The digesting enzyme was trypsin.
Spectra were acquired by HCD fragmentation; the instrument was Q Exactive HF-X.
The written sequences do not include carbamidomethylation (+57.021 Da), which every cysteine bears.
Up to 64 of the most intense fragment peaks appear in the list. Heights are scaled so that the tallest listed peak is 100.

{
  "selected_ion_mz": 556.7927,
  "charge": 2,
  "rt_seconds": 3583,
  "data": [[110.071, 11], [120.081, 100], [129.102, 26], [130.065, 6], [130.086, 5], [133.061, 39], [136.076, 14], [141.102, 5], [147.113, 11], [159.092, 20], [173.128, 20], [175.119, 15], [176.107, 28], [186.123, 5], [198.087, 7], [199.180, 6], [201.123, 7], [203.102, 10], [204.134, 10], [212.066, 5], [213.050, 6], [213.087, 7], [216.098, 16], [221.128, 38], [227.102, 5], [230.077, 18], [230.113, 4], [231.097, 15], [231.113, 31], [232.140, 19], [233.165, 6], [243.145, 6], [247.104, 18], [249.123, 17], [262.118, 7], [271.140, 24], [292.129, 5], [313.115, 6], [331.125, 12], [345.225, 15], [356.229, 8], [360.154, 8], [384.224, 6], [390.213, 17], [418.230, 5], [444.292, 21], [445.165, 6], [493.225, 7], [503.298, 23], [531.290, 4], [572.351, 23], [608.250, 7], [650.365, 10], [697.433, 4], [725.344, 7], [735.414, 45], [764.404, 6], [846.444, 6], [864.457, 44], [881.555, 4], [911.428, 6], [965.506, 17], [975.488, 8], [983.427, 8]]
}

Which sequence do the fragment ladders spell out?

With m/z 556.7927 and charge 2+, the precursor has a neutral mass of 1111.571 Da.

y series from the C-terminal end, starting value H2O + H+ (19.018):
y1 175.119: +156.101 = R
y2 232.140: +57.021 = G
y3 345.225: +113.085 = L/I
y4 444.292: +99.067 = V
y5 572.351: +128.059 = Q
y6 735.414: +163.063 = Y
y7 864.457: +129.043 = E
y8 965.506: +101.049 = T
Step from the last y ion to MH+: 147.07 = F

Assigned peptide FTEYQVLGR, theoretical mass 1111.566 Da. Note that the steps do not separate L from I.

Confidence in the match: 0.99
Marked peaks: 120.081 imm(F) | 735.414 y6 | 864.457 y7 | 221.128 a2 | 231.113 b2-H2O | 572.351 y5 | 444.292 y4 | 232.140 y2 | 249.123 b2 | 965.506 y8 | 175.119 y1 | 345.225 y3 | 231.097 internal TE | 136.076 imm(Y) | 203.102 internal TE-CO | 360.154 b3-H2O | 213.087 internal TE-H2O | 846.444 y7-H2O | 292.129 internal YQ